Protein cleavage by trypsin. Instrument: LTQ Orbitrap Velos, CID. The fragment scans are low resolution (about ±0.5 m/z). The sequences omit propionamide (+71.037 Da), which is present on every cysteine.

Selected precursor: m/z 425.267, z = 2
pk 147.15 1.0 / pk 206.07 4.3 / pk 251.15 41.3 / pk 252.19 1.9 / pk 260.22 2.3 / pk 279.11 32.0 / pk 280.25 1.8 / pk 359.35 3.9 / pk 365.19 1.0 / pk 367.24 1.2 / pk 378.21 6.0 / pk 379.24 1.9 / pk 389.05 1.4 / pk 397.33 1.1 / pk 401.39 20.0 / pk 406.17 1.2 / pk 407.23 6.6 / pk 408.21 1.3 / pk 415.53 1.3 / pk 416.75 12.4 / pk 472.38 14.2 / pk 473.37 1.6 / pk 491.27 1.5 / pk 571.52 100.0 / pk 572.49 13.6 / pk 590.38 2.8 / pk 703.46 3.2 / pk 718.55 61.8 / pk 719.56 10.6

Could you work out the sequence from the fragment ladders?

From precursor m/z 425.267 and charge 2+, the neutral mass comes to 848.519 Da.

Reading from the C-terminal end, the y series starts at water plus a proton (19.018):
y1 147.15: +128.13 = K/Q
y2 260.22: +113.07 = L/I
y3 359.35: +99.13 = V
y4 472.38: +113.03 = L/I
y5 571.52: +99.14 = V
y6 718.55: +147.03 = F
Last y ion to MH+: 130.98 = M

b series read N-terminus first; origin at a proton (1.007):
b2 279.11: +278.10 = a gap consistent with D + Y, or F + M, or M + M(+15.99)
b3 378.21: +99.10 = V
b4 491.27: +113.06 = L/I
b5 590.38: +99.11 = V
b6 703.46: +113.08 = L/I
Last b ion to whole peptide (MH+, less water): 128.06 = K/Q

MFVLVLK, calculated mass 848.519 Da, is the peptide that was matched. The masses do not tell L from I or K from Q, so that choice is not read from the ladders.

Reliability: almost certain, 99%
Fragment annotation: y5 = 571.52; y6 = 718.55; a2 = 251.15; b2 = 279.11; y4 = 472.38; y5 M+1 = 572.49; y6 M+1 = 719.56; b3 = 378.21; y3 = 359.35; b6 = 703.46; b5 = 590.38; y2 = 260.22; b3 M+1 = 379.24; b4 = 491.27; y1 = 147.15